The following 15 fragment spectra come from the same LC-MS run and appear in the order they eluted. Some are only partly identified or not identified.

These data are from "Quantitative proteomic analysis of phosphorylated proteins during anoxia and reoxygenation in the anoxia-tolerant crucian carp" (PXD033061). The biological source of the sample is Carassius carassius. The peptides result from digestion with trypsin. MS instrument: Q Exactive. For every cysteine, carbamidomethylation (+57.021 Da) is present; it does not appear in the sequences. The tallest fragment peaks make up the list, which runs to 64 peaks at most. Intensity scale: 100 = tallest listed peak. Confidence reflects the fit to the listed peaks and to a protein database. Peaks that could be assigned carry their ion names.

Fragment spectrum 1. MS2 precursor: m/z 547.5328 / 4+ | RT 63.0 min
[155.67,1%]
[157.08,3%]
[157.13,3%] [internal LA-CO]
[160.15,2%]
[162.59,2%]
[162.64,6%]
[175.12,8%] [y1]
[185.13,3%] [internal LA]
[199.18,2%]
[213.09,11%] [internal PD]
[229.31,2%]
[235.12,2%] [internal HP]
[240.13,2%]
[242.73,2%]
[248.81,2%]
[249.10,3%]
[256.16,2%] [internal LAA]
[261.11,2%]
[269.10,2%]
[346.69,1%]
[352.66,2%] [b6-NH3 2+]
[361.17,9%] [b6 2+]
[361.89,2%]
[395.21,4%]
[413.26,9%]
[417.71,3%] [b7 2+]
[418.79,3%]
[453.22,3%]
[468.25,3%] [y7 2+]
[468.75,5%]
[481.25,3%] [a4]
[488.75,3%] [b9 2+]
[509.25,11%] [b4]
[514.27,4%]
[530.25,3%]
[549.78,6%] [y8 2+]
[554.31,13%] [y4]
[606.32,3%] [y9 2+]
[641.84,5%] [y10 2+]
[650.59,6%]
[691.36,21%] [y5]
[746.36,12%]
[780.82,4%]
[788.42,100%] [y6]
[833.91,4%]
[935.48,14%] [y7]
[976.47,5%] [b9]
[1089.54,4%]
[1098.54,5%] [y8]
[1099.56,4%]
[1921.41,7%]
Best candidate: NKEHPDLAALYFPHELHR
Assignment confidence: high
Matched intensity: 69% | Order not fixed by the main ion series: N1-H4, P5-D6, E15-H17

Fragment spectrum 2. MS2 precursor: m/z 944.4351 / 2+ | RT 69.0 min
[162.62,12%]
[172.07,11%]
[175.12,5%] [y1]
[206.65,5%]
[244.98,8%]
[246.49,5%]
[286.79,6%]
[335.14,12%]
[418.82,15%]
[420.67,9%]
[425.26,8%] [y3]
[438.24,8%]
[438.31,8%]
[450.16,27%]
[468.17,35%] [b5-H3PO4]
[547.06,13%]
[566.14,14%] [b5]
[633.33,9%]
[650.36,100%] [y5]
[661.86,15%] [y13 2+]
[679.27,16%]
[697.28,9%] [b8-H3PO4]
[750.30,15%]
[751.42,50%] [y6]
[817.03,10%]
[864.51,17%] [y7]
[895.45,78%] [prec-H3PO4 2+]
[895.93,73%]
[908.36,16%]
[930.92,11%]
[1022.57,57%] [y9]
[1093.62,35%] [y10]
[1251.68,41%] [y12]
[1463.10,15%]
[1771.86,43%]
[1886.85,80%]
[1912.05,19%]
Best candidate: (pyro)-QAST(ph)DAGTAGTLTPQHIR
Assignment confidence: low
Other candidates: (pyro)-QAS(ph)TDAGTAGTLTPQHIR, low

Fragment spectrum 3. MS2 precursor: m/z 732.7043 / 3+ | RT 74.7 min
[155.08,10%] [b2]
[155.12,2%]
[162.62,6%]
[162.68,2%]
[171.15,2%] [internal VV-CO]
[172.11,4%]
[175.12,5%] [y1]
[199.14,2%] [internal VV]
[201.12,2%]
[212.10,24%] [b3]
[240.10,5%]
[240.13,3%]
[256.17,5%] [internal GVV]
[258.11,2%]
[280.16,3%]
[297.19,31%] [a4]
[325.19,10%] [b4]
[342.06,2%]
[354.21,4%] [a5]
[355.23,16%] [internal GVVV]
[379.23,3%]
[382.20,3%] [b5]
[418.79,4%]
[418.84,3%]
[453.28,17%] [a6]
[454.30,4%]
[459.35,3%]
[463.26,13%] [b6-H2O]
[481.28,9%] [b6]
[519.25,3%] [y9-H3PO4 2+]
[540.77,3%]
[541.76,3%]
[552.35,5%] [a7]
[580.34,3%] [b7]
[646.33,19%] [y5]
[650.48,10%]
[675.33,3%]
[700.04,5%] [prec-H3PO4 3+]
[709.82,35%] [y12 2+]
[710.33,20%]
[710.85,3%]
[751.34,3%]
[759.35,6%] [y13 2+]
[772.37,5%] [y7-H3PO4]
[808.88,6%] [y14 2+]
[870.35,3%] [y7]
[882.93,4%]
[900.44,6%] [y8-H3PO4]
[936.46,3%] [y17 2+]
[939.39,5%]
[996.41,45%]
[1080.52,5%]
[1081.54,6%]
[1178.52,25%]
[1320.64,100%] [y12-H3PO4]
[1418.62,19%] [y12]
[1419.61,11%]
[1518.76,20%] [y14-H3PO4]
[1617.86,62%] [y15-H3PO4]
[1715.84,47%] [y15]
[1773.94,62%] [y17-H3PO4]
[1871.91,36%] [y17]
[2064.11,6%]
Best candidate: GPGLGVVVVPSVHQGS(ph)PMKDR
Assignment confidence: high
Matched intensity: 75% | Order not fixed by the main ion series: G1-P2, P10-Q14, G15-S16, P17-D20

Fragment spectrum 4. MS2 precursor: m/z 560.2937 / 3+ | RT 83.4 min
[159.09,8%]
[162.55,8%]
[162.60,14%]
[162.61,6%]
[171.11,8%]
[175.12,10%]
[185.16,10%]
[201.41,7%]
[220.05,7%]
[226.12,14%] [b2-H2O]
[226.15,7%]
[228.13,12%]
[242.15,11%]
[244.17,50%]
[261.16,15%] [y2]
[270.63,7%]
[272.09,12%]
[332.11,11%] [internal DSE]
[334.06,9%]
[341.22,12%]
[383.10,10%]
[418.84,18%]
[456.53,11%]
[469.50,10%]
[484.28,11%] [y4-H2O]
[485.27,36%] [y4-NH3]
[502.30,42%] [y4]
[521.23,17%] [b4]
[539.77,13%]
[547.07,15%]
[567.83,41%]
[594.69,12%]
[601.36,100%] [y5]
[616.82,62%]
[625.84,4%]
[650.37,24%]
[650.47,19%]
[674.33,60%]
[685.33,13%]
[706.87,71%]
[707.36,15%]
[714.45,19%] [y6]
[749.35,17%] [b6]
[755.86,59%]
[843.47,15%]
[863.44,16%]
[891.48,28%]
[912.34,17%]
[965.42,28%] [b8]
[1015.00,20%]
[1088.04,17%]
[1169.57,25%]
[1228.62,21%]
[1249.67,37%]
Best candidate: DKNYIDSELVQLNK
Assignment confidence: fairly high
Matched intensity: 27% | Order not fixed by the main ion series: D1-Y4, I5-D6, S7-E8, Q11-L12, N13-K14

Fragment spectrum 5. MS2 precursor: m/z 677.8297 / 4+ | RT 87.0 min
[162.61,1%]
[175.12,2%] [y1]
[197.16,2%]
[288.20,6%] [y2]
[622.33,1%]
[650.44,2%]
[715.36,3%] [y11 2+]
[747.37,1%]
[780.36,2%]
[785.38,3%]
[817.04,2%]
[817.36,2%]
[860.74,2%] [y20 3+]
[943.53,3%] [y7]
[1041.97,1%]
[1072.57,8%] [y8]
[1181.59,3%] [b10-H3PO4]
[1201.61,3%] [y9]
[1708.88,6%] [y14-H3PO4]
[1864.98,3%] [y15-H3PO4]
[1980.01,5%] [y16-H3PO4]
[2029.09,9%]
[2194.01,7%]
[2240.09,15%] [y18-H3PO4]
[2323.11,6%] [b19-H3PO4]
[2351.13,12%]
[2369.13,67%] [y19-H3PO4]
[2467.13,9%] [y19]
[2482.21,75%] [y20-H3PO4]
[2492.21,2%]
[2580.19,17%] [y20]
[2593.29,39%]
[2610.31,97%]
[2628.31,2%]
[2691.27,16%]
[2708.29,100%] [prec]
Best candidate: KLEMEDRPLS(ph)VEEERELQELR
Assignment confidence: high
Matched intensity: 62% | Order not fixed by the main ion series: E3-S10, V11-E12, R15-E19

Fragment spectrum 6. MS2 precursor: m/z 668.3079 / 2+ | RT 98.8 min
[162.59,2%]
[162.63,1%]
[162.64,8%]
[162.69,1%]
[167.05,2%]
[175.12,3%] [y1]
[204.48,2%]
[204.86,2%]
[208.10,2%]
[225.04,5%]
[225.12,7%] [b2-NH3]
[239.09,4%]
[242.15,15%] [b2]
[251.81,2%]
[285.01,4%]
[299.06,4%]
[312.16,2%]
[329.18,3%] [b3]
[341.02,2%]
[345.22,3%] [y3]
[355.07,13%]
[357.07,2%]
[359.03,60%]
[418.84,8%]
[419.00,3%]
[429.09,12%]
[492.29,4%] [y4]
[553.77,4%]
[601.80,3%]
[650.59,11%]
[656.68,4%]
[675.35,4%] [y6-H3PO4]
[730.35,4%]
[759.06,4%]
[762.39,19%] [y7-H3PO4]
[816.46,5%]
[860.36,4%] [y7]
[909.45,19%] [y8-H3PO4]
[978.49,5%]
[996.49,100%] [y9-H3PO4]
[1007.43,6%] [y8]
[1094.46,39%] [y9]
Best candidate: LQSFSNS(ph)FGIR
Assignment confidence: medium
Other candidates: LQSFS(ph)NSFGIR, very low

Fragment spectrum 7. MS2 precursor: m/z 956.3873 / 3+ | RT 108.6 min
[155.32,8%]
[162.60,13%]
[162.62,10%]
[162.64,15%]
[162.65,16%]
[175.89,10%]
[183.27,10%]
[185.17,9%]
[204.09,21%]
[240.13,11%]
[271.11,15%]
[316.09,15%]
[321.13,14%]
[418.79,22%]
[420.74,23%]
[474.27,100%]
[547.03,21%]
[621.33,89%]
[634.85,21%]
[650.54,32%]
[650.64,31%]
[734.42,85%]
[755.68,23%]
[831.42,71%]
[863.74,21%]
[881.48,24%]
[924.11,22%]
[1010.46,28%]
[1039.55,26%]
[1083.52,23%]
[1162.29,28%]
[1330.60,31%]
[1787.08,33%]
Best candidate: unidentified

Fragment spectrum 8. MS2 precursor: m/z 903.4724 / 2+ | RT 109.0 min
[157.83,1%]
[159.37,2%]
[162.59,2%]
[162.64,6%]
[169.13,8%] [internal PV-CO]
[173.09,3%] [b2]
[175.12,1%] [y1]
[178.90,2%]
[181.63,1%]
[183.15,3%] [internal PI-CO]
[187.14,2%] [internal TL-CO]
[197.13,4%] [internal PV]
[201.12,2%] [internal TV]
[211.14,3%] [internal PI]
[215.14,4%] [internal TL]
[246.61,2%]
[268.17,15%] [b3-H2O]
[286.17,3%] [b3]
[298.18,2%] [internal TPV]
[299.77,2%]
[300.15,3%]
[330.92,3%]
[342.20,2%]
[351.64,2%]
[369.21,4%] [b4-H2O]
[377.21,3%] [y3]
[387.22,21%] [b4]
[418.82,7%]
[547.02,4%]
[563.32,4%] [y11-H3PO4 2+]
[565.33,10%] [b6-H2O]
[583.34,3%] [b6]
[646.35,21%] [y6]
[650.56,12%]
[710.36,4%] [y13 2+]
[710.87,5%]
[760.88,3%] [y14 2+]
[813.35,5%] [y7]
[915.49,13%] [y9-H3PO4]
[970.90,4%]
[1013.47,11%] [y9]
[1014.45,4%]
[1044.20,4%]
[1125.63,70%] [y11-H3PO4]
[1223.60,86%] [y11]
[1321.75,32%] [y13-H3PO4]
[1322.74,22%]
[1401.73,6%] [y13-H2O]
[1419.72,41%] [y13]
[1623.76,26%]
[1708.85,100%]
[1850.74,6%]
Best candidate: ATLTPVPITVS(ph)PTATTR
Assignment confidence: high
Matched intensity: 64% | Order not fixed by the main ion series: A1-T2, P5-V6, P7-I8, T9-V10, P12-A14

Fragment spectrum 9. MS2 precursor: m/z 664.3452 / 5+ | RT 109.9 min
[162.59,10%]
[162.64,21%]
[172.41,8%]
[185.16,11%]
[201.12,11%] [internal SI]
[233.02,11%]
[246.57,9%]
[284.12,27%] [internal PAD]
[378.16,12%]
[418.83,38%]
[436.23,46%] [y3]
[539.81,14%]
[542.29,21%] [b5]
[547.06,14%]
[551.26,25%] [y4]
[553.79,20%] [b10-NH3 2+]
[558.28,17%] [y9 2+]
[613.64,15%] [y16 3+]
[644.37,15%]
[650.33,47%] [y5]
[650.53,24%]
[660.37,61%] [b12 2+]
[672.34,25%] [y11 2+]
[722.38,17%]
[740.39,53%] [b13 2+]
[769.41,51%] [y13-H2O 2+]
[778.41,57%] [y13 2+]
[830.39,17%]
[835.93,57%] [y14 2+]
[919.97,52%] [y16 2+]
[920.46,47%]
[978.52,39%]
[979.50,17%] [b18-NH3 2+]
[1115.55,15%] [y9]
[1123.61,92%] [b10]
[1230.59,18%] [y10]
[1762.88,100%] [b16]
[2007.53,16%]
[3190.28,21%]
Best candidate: KLQGDPEKINPVCPADLVIDHSIQVDFNR
Assignment confidence: fairly high
Matched intensity: 71% | Order not fixed by the main ion series: K1-D5, P6-N10, P11-V12, P14-A15, L17-V18, H21-Q24, F27-R29

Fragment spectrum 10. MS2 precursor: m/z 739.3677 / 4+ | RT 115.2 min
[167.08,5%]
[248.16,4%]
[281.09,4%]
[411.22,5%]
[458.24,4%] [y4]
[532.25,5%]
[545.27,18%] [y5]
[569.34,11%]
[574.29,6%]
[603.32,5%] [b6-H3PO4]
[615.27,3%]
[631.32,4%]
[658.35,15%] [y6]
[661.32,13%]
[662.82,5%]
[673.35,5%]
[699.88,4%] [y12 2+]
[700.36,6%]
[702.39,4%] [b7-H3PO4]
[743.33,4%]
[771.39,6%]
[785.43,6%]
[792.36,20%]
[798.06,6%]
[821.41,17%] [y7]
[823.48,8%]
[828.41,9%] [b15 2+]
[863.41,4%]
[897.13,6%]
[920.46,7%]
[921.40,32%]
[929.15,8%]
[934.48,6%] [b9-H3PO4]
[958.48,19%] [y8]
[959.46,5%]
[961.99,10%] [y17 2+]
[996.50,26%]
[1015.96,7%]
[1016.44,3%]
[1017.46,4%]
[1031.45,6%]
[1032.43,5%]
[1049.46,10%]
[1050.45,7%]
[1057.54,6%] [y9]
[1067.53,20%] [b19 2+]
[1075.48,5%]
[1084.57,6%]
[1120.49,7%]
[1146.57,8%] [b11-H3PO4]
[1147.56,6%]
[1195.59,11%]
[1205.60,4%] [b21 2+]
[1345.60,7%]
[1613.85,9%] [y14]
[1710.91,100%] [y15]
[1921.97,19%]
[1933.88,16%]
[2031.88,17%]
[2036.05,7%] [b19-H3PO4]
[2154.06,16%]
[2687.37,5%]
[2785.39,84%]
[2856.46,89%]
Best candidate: VS(ph)PSIHVTMPDPSKVEIVHYISGPER
Assignment confidence: medium
Other candidates: VSPS(ph)IHVTMPDPSKVEIVHYISGPER, very low

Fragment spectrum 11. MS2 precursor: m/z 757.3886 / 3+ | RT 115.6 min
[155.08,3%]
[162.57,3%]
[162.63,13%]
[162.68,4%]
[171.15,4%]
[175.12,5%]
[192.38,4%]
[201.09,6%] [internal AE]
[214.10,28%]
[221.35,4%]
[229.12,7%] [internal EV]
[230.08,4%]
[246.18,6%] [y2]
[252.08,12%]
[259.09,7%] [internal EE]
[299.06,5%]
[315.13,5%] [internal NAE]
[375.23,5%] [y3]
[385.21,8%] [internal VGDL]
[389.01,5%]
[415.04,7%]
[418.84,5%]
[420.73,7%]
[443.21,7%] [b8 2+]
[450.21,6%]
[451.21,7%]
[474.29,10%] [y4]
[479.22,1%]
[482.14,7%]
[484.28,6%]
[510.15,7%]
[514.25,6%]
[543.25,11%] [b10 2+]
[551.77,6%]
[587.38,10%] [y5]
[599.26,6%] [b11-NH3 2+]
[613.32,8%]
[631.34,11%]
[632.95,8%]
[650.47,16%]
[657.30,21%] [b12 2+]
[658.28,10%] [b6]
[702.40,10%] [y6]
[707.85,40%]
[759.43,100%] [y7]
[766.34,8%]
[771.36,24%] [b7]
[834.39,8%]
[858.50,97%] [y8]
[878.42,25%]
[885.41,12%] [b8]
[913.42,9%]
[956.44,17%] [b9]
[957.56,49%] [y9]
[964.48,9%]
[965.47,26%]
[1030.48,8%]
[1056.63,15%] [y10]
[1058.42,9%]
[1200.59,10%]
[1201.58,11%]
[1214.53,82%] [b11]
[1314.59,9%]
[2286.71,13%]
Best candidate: DGEKNNINAEEVVVGDLVEVK
Assignment confidence: high
Matched intensity: 57% | Order not fixed by the main ion series: D1-N6, V20-K21

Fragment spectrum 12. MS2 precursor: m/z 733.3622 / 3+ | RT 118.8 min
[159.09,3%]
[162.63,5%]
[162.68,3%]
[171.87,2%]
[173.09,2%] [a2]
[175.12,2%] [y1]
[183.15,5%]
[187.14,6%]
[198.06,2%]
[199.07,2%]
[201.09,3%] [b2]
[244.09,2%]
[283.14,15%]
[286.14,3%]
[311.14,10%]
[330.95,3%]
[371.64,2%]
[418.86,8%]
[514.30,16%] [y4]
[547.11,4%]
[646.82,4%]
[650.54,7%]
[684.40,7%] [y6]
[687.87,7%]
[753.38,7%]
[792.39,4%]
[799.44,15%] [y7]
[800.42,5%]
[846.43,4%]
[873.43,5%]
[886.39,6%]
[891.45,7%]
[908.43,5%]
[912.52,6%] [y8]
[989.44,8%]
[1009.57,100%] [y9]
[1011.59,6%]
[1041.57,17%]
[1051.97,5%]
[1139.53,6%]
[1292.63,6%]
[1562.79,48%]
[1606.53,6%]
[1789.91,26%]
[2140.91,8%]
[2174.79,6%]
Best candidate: AEPKS(ph)PDLDGVPLDGIPLER
Assignment confidence: fairly high
Matched intensity: 35% | Order not fixed by the main ion series: A1-E2, P3-V11, G15-I16, P17-E19

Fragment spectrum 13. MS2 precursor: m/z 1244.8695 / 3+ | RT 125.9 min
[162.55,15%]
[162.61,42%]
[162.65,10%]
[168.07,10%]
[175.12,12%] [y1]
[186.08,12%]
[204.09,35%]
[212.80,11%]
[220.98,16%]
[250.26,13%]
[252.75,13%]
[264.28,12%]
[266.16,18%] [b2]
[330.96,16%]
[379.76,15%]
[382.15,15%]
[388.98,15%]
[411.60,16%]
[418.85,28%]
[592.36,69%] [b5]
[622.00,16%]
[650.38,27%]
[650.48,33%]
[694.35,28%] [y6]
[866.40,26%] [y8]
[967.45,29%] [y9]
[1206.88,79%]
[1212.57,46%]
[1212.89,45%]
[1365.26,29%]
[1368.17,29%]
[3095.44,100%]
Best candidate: HKLNVPETMTEVLDVSDEEGDDT(ph)MTGDGGEYLR
Assignment confidence: very low
Other candidates: HKLNVPETMT(ph)EVLDVSDEEGDDTMTGDGGEYLR, very low; HKLNVPETMTEVLDVS(ph)DEEGDDTMTGDGGEYLR, very low; HKLNVPET(ph)MTEVLDVSDEEGDDTMTGDGGEYLR, very low

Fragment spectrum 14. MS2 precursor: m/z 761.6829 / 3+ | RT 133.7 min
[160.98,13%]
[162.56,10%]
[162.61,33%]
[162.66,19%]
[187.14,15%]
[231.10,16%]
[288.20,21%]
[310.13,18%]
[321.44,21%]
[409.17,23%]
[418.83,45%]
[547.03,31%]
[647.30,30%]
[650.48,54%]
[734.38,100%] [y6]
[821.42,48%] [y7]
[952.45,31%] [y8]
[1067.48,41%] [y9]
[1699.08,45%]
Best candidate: (pyro)-QGLKS(ph)PQESVVDMSPVESFR
Assignment confidence: low
Other candidates: (pyro)-QGLKSPQES(ph)VVDMSPVESFR, very low

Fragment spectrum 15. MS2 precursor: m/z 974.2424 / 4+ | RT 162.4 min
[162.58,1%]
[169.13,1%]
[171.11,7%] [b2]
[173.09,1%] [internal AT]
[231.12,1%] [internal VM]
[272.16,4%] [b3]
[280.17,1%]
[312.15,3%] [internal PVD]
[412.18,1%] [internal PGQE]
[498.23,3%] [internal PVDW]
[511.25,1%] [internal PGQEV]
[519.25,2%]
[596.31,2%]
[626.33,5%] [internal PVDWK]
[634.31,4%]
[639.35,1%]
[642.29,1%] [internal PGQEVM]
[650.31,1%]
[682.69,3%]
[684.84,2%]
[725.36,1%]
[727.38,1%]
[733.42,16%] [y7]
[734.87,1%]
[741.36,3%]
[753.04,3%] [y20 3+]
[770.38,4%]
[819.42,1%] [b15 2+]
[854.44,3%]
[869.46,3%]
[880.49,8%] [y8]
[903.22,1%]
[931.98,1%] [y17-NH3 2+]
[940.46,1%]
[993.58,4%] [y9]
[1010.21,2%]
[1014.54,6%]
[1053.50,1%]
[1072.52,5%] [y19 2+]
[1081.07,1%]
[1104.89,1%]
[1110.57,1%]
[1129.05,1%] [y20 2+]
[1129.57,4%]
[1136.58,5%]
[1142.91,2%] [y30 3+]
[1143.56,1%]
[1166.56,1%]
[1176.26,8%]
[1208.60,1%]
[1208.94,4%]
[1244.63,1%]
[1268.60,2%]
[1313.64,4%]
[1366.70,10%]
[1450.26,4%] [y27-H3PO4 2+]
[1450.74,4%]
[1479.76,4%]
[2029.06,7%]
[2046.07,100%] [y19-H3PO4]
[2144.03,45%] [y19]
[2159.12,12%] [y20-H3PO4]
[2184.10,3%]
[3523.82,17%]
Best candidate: VATPVDWKPGQEVMVIPS(ph)LSDEEANKLFPAGFTLK
Assignment confidence: low
Other candidates: VATPVDWKPGQEVMVIPSLS(ph)DEEANKLFPAGFTLK, low